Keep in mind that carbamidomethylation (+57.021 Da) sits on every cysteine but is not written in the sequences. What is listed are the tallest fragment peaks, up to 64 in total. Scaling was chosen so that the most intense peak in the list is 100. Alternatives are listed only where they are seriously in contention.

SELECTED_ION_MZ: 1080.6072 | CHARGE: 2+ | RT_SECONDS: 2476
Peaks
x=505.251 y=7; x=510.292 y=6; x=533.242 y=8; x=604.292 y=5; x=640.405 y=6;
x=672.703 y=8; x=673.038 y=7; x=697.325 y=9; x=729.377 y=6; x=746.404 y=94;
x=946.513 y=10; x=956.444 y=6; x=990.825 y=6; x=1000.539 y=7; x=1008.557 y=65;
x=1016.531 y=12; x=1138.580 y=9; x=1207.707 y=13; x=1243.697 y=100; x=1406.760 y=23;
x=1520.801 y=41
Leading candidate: ISLVNLNYPSITVPNLTSSK
How sure: highly likely
Mods: none
Calculated mass: 2159.1838 Da
Mass error: +7.4 ppm
Intensity explained: 64%
Backbone bonds with an ion: 5 of 19
Measured neutral mass: 2159.200 Da
Fragment matches: y12 1243.697, y7 746.404, y14 1520.801, y13 1406.760, y9 946.513, b5-NH3 510.292, b6 640.405, y7-NH3 729.377

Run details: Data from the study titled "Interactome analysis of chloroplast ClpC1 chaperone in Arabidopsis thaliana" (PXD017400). This sample is of Arabidopsis thaliana origin. Experimental condition: material: rosette leaf, StrepTactin affinity eluate. Proteins were digested with trypsin. The instrument used was Q Exactive.